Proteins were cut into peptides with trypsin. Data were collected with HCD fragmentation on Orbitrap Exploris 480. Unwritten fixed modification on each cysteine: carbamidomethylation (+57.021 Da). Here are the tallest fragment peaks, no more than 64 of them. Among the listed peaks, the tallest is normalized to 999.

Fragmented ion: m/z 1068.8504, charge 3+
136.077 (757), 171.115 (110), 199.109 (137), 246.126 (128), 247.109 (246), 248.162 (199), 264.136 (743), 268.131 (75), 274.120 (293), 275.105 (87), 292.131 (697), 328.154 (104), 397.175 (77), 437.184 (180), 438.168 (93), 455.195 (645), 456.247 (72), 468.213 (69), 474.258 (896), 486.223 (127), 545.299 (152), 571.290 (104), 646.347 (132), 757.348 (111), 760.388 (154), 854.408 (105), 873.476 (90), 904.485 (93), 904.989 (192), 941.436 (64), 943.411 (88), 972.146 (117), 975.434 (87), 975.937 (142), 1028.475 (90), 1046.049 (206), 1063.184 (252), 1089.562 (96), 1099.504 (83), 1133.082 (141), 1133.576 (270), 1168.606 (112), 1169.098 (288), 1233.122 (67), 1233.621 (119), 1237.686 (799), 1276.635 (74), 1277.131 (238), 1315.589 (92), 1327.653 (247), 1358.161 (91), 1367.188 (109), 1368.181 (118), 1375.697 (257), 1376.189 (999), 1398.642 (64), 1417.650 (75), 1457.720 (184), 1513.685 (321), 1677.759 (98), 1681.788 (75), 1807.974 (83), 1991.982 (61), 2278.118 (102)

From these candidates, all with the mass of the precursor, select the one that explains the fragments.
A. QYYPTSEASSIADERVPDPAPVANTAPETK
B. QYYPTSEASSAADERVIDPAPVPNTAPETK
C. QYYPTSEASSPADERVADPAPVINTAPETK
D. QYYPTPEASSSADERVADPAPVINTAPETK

Answer: C
b and y ions that find a matching peak: 14 for A, 14 for B, 18 for C and 13 for D.

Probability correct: 0.99
Assigned peaks:
- imm Y, 136.077
- internal VA, 171.115
- internal PT, 199.109
- y2, 248.162
- a2, 264.136
- b2-H2O, 274.120
- b2-NH3, 275.105
- b2, 292.131
- internal PET, 328.154
- b3-H2O, 437.184
- b3-NH3, 438.168
- b3, 455.195
- y4-H2O, 456.247
- y4, 474.258
- internal PTSEA, 486.223
- y5, 545.299
- y6, 646.347
- y7, 760.388
- y8, 873.476
- y17(2+), 904.485
- y17(2+)+i, 904.989
- b18-H2O(2+), 975.434
- b18-NH3(2+), 975.937
- y20(2+), 1046.049
- precursor-NH3(3+), 1063.184
- y21(2+), 1089.562
- y22(2+), 1133.082
- y22(2+)+i, 1133.576
- y23(2+), 1168.606
- y23(2+)+i, 1169.098
- y24(2+), 1233.122
- y24(2+)+i, 1233.621
- y12, 1237.686
- y25(2+), 1276.635
- y27-NH3(2+), 1367.188
- y27(2+), 1375.697
- y17, 1807.974